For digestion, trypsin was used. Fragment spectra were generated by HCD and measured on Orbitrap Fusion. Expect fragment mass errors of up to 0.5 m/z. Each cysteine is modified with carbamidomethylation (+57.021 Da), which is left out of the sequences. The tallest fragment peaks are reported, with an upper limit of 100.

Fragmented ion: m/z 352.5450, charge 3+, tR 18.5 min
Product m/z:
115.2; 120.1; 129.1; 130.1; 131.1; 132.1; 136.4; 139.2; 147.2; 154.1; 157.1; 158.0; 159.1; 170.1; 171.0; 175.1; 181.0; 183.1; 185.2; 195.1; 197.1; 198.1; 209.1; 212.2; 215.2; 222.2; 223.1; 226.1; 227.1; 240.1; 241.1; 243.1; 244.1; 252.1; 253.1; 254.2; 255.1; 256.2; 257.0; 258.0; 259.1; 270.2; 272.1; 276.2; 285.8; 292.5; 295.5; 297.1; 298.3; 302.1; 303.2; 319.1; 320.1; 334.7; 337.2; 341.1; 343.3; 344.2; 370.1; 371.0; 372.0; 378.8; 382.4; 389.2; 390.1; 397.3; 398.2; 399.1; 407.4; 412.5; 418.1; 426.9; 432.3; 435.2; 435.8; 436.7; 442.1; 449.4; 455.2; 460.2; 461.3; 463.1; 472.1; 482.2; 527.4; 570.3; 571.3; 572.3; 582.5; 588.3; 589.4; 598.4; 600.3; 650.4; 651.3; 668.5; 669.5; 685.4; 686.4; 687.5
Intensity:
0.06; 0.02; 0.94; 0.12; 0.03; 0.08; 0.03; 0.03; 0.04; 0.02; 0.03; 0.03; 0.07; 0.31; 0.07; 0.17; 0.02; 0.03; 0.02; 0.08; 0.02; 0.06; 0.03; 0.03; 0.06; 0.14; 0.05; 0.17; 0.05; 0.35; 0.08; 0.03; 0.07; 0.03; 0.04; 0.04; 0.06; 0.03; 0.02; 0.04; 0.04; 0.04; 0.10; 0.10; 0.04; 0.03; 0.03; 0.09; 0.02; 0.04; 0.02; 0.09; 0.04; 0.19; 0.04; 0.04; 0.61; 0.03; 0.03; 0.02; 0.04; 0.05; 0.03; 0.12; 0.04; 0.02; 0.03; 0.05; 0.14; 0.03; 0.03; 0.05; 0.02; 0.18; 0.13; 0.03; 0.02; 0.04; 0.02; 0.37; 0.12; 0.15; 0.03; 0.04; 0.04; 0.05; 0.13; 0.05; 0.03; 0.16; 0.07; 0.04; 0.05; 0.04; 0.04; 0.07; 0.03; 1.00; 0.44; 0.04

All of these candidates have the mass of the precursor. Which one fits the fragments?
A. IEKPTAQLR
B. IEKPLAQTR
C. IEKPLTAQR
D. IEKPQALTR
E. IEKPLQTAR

D; IEKPQALTR. Matched fragment ions of the b and y series: 10 for A, 9 for B, 9 for C, 13 for D and 8 for E.

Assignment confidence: secure, 99%
Marked peaks:
- 175.1: y1
- 195.1: y3++
- 243.1: b2
- 272.1: y7+++
- 276.2: y2
- 343.3: a3 or y6++
- 389.2: y3
- 390.1: y3 iso1
- 407.4: y7++
- 460.2: y4
- 461.3: y4 iso1
- 571.3: y5-NH3
- 572.3: y5-NH3 iso1
- 588.3: y5
- 589.4: y5 iso1
- 685.4: y6
- 686.4: y6 iso1